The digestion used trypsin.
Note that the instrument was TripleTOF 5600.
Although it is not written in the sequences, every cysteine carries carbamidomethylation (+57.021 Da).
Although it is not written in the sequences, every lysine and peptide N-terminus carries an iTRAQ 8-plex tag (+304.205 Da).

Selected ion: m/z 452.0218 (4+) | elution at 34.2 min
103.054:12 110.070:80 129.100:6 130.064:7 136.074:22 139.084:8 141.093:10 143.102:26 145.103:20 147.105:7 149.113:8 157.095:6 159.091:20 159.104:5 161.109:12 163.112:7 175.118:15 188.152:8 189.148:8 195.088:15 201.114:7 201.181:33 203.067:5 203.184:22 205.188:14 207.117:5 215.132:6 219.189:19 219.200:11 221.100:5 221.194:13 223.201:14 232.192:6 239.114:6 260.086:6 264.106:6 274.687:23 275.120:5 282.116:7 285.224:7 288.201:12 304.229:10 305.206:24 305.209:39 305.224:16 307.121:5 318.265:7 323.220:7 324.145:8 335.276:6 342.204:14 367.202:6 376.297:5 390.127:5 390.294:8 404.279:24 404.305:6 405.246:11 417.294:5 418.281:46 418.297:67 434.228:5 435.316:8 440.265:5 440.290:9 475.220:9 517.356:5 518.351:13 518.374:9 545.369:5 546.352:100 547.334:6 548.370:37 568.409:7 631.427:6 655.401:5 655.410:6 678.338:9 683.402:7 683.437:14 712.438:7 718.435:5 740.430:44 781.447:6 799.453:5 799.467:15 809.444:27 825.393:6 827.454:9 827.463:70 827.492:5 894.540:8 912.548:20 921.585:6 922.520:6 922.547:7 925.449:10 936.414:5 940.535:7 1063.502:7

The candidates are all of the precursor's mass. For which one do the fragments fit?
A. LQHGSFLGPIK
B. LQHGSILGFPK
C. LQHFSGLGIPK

Chosen: B (LQHGSILGFPK).

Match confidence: very high, 99%
Peaks accounted for: H immonium 110.070 | int HGS-H2O 264.106 | y2 2+ 274.687 | int HGS 282.116 | whole tag 305.209 | b3 2+ 342.204 | a1 390.294 | b1 418.297 | a2 518.351 | b2 546.352 | y2 548.370 | a3 655.410 | b3 683.402 | a4 712.438 | b4 740.430 | a5 799.467 | b5-H2O 809.444 | b5 827.463 | a6 912.548 | b6-H2O 922.547 | b6 940.535